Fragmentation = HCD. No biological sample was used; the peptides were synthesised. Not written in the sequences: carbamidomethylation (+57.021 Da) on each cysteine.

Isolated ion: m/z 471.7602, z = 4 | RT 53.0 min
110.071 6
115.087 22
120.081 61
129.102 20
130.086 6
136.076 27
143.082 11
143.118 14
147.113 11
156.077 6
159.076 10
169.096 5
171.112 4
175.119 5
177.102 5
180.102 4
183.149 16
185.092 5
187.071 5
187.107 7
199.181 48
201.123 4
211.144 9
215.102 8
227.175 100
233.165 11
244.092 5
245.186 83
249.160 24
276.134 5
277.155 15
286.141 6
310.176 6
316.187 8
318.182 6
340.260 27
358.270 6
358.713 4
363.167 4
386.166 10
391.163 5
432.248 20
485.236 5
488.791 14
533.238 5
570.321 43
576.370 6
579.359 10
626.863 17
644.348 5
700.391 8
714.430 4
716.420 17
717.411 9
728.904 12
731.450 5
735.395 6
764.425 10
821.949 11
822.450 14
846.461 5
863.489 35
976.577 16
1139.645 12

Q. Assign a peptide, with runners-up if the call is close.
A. AAVDAGFLYIFHRLYK (confidence 0.99)

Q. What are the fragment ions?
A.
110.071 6 imm H
115.087 22 a2
120.081 61 imm F
129.102 20 y1-H2O
130.086 6 y1-NH3
136.076 27 imm Y
143.082 11 b2
143.118 14 int(AV-CO)
147.113 11 y1
156.077 6 none
159.076 10 int(DA-CO)
169.096 5 none
171.112 4 int(AV)
175.119 5 none
177.102 5 none
180.102 4 none
183.149 16 none
185.092 5 none
187.071 5 int(DA)
187.107 7 int(VD-CO)
199.181 48 none
201.123 4 none
211.144 9 none
215.102 8 int(VD)
227.175 100 none
233.165 11 none
244.092 5 int(DAG)
245.186 83 none
249.160 24 int(LY-CO)
276.134 5 int(AGF)
277.155 15 int(LY)
286.141 6 int(AVD)
310.176 6 y2
316.187 8 none
318.182 6 int(GFL)
340.260 27 none
358.270 6 none
358.713 4 y5++
363.167 4 none
386.166 10 none
391.163 5 int(DAGF)
432.248 20 y6++
485.236 5 b6
488.791 14 y7++
533.238 5 none
570.321 43 y8++
576.370 6 none
579.359 10 y4
626.863 17 y9++
644.348 5 none
700.391 8 y10++
714.430 4 none
716.420 17 y5
717.411 9 none
728.904 12 y11++
731.450 5 none
735.395 6 none
764.425 10 y12++
821.949 11 y13++
822.450 14 y13++ M+1
846.461 5 y6-NH3
863.489 35 y6
976.577 16 y7
1139.645 12 y8

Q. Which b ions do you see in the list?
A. b2 and b6.

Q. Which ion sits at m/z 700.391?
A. The ion at m/z 700.391 is y10++, corresponding to the last 10 residues (FLYIFHRLYK), charge 2+.

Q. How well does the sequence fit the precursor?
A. The error is +1.2 ppm relative to the theoretical m/z of 471.7596.

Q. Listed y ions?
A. y1, y2, y4, y5, y6, y7, y8, y9, y10, y11, y12 and y13.